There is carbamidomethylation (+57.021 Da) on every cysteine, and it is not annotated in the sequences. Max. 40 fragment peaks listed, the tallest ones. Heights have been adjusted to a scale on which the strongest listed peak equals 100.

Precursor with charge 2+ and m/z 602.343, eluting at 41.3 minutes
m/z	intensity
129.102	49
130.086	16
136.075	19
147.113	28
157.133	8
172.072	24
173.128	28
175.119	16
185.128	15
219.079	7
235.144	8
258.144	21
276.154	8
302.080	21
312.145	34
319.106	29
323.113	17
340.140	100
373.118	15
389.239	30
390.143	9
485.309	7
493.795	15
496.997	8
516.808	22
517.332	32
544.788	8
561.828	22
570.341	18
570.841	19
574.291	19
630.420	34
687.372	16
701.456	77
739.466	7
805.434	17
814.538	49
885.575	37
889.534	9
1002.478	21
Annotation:
mz,ion
147.11,y1 +K
276.15,y2 +E
389.24,y3 +L
517.33,y4 +K
630.42,y5 +I
701.46,y6 +A
814.54,y7 +L
885.58,y8 +A
516.81,y9++ +M[Oxidation]
172.07,b2 +GN
319.11,b3 +M[Oxidation]
390.14,b4 +A
129.10,y1-H2O
130.09,y1-NH3
258.14,y2-H2O
302.08,b3-NH3
373.12,b4-NH3
570.34,precursor-CH4SO++
157.13,int AL-CO
185.13,int AL
219.08,int M[Oxidation]A
570.84,precursor-CH4SO++ isotope
Likeliest peptide: GNM[Oxidation]ALAIKLEK - firm
Formula: C52H94N14O16S
Monoisotopic mass: 1202.6693 Da
Matched intensity: 60%
Stretches of unproven order: G1-N2

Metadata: The sample was prepared from Homo sapiens. Digestion enzyme: trypsin. Peptides were fragmented with HCD.